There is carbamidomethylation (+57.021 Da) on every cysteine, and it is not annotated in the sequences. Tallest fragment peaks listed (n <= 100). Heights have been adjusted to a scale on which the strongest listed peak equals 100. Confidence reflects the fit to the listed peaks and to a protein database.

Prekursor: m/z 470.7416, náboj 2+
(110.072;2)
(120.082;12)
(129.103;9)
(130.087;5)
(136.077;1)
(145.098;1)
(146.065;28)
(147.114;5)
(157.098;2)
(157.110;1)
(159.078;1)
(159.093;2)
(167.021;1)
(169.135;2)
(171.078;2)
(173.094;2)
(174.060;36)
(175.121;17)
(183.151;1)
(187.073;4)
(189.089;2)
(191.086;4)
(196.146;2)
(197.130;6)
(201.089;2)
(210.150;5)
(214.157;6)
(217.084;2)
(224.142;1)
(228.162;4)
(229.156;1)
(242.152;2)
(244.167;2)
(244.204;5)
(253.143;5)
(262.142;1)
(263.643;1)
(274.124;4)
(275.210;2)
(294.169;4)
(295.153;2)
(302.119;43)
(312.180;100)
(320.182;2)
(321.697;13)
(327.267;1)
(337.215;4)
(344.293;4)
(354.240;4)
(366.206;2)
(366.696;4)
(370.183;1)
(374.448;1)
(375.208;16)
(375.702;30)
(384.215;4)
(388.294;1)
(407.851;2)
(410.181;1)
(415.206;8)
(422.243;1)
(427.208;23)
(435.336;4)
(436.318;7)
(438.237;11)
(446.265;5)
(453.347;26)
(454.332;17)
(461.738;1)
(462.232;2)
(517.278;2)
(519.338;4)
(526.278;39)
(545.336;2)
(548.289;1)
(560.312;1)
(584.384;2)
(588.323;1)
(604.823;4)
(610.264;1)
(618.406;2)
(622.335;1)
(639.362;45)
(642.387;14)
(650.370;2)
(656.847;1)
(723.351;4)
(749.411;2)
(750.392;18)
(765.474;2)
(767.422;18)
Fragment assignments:
175.12,y1 +R
312.18,y2 +H
427.21,y3 +D
526.28,y4 +V
263.64,y4^2
639.36,y5 +L
320.18,y5^2
767.42,y6 +Q
384.22,y6^2
174.06,b1 +[Acetyl]-M
302.12,b2 +Q
415.21,b3 +L
157.11,y1-H2O
294.17,y2-H2O
295.15,y2-NH3
410.18,y3-NH3
622.34,y5-NH3
749.41,y6-H2O
750.39,y6-NH3
375.21,y6-H2O^2
375.70,y6-NH3^2
146.07,a1
274.12,a2
461.74,prec-H2O^2
462.23,prec-NH3^2
214.16,int(QL-CO)
242.15,int(QL)
110.07,imm H
Putative peptide: [Acetyl]-MQLVDHR
Probability correct: 99%
Modifications: acetylation on the N-terminus | Chemical formula: C39H65N13O12S | Monoisotopic mass: 939.4596 Da | Precursor error: +9.6 ppm | Explained intensity: 65% | Protein match: Probable ATP-dependent RNA helicase DDX17 (DDX17, Q92841) | Observed mass: 939.469 Da

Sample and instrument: The sample originates from Homo sapiens. Fragmentation = HCD.